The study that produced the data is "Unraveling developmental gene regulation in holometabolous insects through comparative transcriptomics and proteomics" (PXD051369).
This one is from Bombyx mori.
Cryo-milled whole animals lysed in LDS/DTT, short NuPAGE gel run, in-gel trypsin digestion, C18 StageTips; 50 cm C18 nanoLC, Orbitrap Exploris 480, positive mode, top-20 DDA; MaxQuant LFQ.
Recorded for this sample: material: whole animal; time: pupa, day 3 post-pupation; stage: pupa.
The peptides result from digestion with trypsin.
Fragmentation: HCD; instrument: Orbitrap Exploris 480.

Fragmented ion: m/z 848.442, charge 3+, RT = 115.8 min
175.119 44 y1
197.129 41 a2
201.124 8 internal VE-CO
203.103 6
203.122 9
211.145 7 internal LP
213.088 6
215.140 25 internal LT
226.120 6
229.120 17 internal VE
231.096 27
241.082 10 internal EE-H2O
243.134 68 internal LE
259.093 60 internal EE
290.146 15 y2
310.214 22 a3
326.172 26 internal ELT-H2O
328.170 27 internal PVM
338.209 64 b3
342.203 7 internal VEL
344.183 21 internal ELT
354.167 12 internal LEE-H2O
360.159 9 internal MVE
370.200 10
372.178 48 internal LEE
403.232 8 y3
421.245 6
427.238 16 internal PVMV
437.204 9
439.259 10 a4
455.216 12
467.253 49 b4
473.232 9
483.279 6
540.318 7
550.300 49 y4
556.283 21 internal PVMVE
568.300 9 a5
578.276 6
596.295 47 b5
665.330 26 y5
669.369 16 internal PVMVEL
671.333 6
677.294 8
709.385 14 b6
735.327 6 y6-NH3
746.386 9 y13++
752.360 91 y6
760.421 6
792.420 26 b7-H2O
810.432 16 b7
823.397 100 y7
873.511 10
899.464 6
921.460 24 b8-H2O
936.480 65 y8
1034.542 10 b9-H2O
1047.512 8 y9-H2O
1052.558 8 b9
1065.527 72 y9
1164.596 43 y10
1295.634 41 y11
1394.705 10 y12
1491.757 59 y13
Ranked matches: {"[-17.0265]-QLLEELTELPVMVELASDFLDR": "good"}
Modified residues: cyclisation to pyroglutamate on the N-terminus
Intensity explained: 90%
Bonds covered: 18 of 21
From protein: glutamine--fructose-6-phosphate transaminase (isomerizing) (101743496, A0A8R2ALC1)
Position in protein: 379-400
Protein's organism: Bombyx mori
Neutral mass: 2542.304 Da
Order not shown by the fragments: Q1-L3, E8-L9